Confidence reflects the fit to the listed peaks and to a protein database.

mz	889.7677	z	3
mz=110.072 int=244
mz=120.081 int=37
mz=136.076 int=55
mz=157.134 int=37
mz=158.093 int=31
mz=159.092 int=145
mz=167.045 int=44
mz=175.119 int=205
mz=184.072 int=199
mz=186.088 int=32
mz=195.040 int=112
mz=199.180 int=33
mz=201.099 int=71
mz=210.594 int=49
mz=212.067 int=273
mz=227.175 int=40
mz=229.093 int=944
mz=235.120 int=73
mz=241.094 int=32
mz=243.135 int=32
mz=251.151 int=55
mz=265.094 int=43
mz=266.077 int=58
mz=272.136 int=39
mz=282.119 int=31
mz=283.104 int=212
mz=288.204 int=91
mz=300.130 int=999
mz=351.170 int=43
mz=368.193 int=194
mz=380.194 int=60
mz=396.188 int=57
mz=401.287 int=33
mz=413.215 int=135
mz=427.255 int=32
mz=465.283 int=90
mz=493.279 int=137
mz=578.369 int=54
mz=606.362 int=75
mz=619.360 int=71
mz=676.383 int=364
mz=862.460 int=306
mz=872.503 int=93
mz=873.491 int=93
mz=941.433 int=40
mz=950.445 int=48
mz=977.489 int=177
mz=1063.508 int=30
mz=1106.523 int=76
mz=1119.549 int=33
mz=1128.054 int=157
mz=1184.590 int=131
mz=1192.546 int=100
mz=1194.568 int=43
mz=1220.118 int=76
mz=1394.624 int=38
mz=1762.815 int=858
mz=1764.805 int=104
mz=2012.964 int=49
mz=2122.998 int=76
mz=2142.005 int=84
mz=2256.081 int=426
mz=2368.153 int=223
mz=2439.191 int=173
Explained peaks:
110.072 → immonium H
158.093 → y1-NH3
159.092 → immonium W
175.119 → y1
186.088 → internal-NA
199.180 → internal-IL-CO
201.099 → a2
212.067 → b2-NH3
227.175 → internal-IL
229.093 → b2
235.120 → internal-HP
243.135 → internal-LE
251.151 → internal-LH
272.136 → a3
282.119 → b3-H2O
283.104 → b3-NH3
288.204 → y2
300.130 → b3
380.194 → internal-ELH
396.188 → b4-NH3
401.287 → y3
413.215 → b4
427.255 → internal-AILE
493.279 → internal-LELH
619.360 → y5
676.383 → y6
862.460 → y7
941.433 → y18-H2O(2+)
950.445 → y18(2+)
977.489 → y8
1106.523 → y9
1119.549 → y21-NH3(2+)
1128.054 → y21(2+)
1184.590 → y22(2+)
1220.118 → y23(2+)
1762.815 → y17
2012.964 → y19
2142.005 → y20
2368.153 → y22
2439.191 → y23
Plausible peptides:
* NNAILELHPGAGGTESQ(deam)DWGSMLLR	confident
PTMs: deamidation on Q17
Calculated mass: 2666.2759 Da
Precursor mass error: +2.0 ppm
Explained intensity: 76%
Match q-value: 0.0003
Source protein: Peptide chain release factor 2 (prfB, P28367)
Organism: Bacillus subtilis
Residues the ladder does not order: P9-S16, S21-M22

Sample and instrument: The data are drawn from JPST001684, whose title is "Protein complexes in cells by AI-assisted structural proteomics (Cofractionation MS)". Sample from Bacillus subtilis subsp. subtilis str. 168. Sample details: strain: 168. Protein cleavage by trypsin. The instrument was Q Exactive.